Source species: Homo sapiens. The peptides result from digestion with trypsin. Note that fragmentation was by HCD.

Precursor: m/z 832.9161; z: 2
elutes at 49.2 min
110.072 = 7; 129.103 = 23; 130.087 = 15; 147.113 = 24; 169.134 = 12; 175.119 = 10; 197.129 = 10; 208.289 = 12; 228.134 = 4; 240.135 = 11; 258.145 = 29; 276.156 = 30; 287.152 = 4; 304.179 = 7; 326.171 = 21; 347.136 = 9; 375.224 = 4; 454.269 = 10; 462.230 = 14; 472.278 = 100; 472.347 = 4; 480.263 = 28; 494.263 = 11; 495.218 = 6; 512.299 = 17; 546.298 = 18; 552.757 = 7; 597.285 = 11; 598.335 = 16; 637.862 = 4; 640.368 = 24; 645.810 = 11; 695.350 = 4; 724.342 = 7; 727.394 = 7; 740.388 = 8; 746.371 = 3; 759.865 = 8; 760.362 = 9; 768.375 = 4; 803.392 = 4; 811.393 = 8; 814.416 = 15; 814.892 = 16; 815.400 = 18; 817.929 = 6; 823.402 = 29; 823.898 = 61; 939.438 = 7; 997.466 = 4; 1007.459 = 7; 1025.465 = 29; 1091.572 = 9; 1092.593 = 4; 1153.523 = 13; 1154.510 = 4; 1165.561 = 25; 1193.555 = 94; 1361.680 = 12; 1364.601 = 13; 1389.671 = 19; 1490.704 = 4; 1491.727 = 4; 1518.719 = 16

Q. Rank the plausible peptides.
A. FRQGSSTSSSPAPVEK
Confidence: 99%

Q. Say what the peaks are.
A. 147.11 = y_1; 276.16 = y_2; 375.22 = y_3; 472.28 = y_4; 640.37 = y_6; 727.39 = y_7; 1361.68 = y_14; 304.18 = b_2; 1025.47 = b_10; 1193.56 = b_12; 597.29 = b_12 2+; 645.81 = b_13 2+; 1389.67 = b_14; 695.35 = b_14 2+; 1518.72 = b_15; 759.87 = b_15 2+; 129.10 = y_1-H2O; 130.09 = y_1-NH3; 258.15 = y_2-H2O; 454.27 = y_4-H2O; 287.15 = b_2-NH3; 746.37 = b_7-H2O; 1007.46 = b_10-H2O; 552.76 = b_11-H2O 2+; 997.47 = a_10; 1165.56 = a_12; 823.90 = precursor-H2O 2+; 169.13 = internal PV-CO; 197.13 = internal PV; 326.17 = internal PVE; 494.26 = internal PAPVE; 760.36 = b_15 2+ iso1

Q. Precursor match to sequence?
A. The error is +0.7 ppm, given a calculated m/z of 832.9156.

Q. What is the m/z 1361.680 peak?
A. m/z 1361.680 is y_14: the last 14 residues (QGSSTSSSPAPVEK), charge 1+.

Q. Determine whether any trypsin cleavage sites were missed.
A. The missed-cleavage count is 1, with no cut after R2.

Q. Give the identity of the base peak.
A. For m/z 472.278, the assignment is y_4: the last 4 residues (PVEK), charge 1+.